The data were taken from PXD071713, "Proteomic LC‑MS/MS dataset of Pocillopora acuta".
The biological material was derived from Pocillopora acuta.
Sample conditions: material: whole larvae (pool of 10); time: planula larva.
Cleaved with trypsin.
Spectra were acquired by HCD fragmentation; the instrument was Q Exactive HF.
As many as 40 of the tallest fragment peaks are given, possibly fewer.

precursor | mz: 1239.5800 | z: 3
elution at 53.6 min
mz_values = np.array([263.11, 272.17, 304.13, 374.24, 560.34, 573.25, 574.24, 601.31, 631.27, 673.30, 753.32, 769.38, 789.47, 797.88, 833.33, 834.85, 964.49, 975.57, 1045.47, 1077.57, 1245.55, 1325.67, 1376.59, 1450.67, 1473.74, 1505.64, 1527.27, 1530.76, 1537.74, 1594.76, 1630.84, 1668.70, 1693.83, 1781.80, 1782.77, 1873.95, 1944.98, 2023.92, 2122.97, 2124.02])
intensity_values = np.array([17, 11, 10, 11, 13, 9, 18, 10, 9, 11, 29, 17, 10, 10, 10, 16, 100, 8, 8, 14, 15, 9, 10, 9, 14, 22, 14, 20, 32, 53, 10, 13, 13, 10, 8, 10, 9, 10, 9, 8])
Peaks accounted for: 374.24 y3 | 560.34 y5 | 964.49 y8 | 1077.57 y9 | 1325.67 y11 | 1537.74 y13 | 769.38 y13++ | 1594.76 y14 | 797.88 y14++ | 1693.83 y15 | 574.24 b5 | 673.30 b6 | 1045.47 b9 | 1245.55 b11 | 1376.59 b12 | 1505.64 b13 | 753.32 b13++ | 1668.70 b14 | 834.85 b14++ | 1781.80 b15 | 2023.92 b17 | 2122.97 b18 | 1473.74 y13-CH4SO | 1530.76 y14-CH4SO
Assignment: SN(+0.98)EELVKDEEAMEYLLEVGPDTM(+15.99)IPC(+57.02)FSVNLK, 90%
Formula: C161H254N36O58S3
Precursor mass error: -0.4 ppm
Cleavages seen: 16 of 31